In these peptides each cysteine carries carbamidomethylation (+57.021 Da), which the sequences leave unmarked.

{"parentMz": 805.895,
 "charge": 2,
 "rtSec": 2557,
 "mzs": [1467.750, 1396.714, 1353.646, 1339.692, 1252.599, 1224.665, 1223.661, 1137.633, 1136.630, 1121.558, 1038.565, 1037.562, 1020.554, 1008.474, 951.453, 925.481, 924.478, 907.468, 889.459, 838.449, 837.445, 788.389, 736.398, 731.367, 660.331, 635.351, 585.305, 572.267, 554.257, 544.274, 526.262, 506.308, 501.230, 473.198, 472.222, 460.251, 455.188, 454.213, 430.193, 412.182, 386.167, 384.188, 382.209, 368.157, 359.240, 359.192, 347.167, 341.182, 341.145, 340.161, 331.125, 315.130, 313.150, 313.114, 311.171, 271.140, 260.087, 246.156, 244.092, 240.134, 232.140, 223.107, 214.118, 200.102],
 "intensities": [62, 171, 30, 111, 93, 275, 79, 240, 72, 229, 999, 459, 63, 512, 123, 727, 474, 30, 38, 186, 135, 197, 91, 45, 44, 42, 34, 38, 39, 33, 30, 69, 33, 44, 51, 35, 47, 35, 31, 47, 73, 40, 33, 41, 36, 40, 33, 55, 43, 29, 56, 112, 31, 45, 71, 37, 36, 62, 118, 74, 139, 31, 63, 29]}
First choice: GSLTMLGYGAAELN[+0.9840]GR
P(correct): 99%
Could also be: none close
Modifications: deamidation on N14; Calculated mass: 1609.7770 Da; Bonds covered: 10 of 15; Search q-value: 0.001; Species: Chaetomium thermophilum; Observed mass: 1609.775 Da
Annotation:
- internal GAA, 200.102
- y_2, 232.140
- b_3-H2O, 240.134
- b_4-H2O, 341.182
- y_3, 347.167
- b_4, 359.192
- y_4, 460.251
- b_5-H2O, 472.222
- y_5-NH3, 572.267
- b_6-H2O, 585.305
- y_7, 731.367
- y_8, 788.389
- b_10, 951.453
- y_10, 1008.474
- y_11, 1121.558
- y_12, 1252.599
- y_13, 1353.646

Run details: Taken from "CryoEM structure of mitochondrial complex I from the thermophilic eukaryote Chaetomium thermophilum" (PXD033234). The specimen is from Thermochaetoides thermophila. The protease used was trypsin. Mass spectrometer Orbitrap Fusion Lumos, fragmentation HCD.